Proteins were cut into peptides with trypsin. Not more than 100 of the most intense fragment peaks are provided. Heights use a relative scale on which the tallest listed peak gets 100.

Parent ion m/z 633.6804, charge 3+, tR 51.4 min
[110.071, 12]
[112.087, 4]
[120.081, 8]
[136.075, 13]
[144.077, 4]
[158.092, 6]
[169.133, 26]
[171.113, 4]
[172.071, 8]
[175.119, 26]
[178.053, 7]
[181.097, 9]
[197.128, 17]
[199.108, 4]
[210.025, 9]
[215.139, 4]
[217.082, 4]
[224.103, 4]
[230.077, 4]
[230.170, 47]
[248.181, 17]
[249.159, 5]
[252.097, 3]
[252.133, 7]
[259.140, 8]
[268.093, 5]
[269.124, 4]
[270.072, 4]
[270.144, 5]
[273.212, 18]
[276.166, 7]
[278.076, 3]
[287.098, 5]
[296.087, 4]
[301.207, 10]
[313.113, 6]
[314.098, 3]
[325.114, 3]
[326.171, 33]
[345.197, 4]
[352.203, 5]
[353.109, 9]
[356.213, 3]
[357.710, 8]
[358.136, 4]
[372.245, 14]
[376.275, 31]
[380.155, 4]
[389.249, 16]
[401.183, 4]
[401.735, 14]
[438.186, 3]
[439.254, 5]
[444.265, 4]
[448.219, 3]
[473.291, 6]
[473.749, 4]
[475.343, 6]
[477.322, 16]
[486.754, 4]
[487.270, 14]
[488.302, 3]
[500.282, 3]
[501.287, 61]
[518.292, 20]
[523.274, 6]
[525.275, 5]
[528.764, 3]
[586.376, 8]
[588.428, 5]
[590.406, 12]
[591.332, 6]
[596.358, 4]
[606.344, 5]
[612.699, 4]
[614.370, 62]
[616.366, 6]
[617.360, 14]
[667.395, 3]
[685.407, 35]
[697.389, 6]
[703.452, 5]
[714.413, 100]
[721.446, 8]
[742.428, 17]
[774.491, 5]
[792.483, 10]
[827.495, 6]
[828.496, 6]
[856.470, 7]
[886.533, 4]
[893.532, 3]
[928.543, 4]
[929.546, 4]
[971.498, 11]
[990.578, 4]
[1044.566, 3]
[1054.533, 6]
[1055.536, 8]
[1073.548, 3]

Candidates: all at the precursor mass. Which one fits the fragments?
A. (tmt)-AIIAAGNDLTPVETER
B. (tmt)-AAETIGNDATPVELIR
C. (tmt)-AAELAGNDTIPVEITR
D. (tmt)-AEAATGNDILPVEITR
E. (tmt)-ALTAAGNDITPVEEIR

Answer: C

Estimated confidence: 0.90
Assigned peaks: 112.087 immonium R-NH3 | 144.077 internal GN-CO | 158.092 y1-NH3 | 169.133 internal PV-CO | 172.071 internal GN | 175.119 y1 | 197.128 internal PV | 215.139 internal TI | 217.082 internal DT | 230.077 internal ND | 230.170 cleaved tag | 259.140 y2-NH3 | 273.212 a1 | 276.166 y2 | 287.098 internal GND | 301.207 b1 | 326.171 internal PVE | 357.710 y6(2+) | 358.136 internal AGND | 372.245 b2 | 389.249 y3 | 439.254 internal IPVE | 473.291 a3 | 500.282 y4-H2O | 501.287 b3 | 518.292 y4 | 586.376 a4 | 596.358 b4-H2O | 614.370 b4 | 617.360 y5 | 667.395 b5-H2O | 685.407 b5 | 697.389 y6-NH3 | 714.413 y6 | 742.428 b6 | 827.495 y7 | 856.470 b7 | 928.543 y8 | 929.546 y8 isotope | 971.498 b8 | 1054.533 b9-H2O